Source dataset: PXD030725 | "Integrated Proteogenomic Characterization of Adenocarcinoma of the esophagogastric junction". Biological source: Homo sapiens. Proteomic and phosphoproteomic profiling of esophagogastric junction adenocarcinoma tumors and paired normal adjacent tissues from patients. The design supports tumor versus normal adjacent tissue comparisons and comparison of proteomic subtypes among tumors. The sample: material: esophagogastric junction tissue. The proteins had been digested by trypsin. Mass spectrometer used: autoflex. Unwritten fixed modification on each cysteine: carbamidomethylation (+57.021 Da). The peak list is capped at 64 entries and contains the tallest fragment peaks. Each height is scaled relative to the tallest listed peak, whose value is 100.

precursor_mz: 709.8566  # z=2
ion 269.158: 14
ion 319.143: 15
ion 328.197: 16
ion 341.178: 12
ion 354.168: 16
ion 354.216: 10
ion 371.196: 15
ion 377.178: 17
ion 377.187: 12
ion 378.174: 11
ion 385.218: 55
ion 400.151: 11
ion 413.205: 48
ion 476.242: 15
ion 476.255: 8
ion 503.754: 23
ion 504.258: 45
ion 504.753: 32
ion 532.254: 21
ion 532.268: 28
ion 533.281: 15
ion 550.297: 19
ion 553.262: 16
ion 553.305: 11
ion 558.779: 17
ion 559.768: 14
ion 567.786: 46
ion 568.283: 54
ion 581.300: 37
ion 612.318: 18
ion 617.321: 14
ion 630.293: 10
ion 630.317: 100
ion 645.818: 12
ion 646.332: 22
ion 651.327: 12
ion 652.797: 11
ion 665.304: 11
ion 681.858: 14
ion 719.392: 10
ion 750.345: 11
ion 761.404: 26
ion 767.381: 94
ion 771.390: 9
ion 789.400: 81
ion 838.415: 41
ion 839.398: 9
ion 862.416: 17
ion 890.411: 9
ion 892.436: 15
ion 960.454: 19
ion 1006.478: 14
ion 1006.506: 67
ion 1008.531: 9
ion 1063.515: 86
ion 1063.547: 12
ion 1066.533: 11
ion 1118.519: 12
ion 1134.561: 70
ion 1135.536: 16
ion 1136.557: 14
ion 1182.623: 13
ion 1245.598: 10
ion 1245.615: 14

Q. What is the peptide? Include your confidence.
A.
1. GAGVAGPAAHPGVSDR (99%)

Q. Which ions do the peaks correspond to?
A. y3 = 377.178, y4 = 476.242, y6 = 630.317, y7 = 767.381, y8 = 838.415, y10 = 1006.506, y10++ = 503.754, y11 = 1063.515, y11++ = 532.268, y12 = 1134.561, y12++ = 567.786, y13++ = 617.321, y14++ = 645.818, b8 = 581.300, b10 = 789.400, y6-H2O = 612.318, y7-NH3 = 750.345, y9-NH3 = 892.436, y12-H2O++ = 558.779, b10-H2O = 771.390, a8 = 553.305, a10 = 761.404, y12++ iso1 = 568.283

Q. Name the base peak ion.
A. Ion y6 is the peak at m/z 630.317: the last 6 residues (PGVSDR), charge 1+.

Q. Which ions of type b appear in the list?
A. b8 and b10.

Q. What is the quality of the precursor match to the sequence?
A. The expected m/z is 709.8604, making the error -5.3 ppm.